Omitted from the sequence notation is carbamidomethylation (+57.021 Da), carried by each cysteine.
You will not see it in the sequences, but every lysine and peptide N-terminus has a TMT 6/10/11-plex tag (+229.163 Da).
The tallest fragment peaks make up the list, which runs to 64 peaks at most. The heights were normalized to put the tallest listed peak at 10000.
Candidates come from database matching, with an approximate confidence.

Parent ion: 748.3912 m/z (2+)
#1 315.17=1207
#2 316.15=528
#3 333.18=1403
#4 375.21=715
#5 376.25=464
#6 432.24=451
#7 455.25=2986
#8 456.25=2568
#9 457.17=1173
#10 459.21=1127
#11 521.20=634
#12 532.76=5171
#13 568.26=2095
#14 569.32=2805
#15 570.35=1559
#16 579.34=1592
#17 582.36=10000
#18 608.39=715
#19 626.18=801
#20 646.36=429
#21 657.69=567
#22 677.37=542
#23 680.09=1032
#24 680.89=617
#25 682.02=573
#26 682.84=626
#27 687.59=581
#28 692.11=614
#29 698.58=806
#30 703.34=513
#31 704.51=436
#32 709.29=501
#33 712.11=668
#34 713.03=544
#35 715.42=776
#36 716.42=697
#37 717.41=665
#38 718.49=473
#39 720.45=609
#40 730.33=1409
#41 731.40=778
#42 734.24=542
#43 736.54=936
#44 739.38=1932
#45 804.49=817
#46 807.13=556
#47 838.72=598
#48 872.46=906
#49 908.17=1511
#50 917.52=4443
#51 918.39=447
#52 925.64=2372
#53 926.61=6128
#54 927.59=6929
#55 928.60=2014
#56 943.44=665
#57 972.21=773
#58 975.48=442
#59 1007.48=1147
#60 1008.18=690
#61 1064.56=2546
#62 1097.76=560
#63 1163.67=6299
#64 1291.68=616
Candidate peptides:
1. GFSPADIFVQW (prob. 99%)
PTMs: only the fixed ones
Formula: C70[13C]4H103N14[15N]O18
Calculated monoisotopic mass: 1494.7710 Da
Share of listed intensity explained: 24%
Bond coverage: 6 of 10
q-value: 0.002
Observed mass: 1494.768 Da
Specificity: one end was not made by the enzyme
Stretches of unproven order: G1-S3, P4-D6
Peaks accounted for:
m/z 315.17: y2-H2O
m/z 333.18: y2
m/z 432.24: y3
m/z 521.20: b3
m/z 579.34: y4
m/z 739.38: precursor-H2O²⁺
m/z 804.49: b6
m/z 917.52: b7
m/z 918.39: b7 13C
m/z 975.48: y8
m/z 1064.56: b8
m/z 1163.67: b9
m/z 1291.68: b10

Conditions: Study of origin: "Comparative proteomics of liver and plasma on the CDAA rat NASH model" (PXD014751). The sample analysed here came from Rattus norvegicus. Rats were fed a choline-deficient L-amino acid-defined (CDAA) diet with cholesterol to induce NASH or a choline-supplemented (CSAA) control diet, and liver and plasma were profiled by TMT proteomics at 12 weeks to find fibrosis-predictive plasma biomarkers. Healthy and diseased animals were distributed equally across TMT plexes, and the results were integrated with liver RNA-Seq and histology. Recorded for this sample: strain: Han Wistar (RjHan:WI); time: 12 weeks on diet; diet: CDAA and CSAA animals mixed in one TMT plex. Protease: trypsin. Acquisition: CID on Orbitrap Fusion Lumos. Fragment tolerance: 0.5 m/z.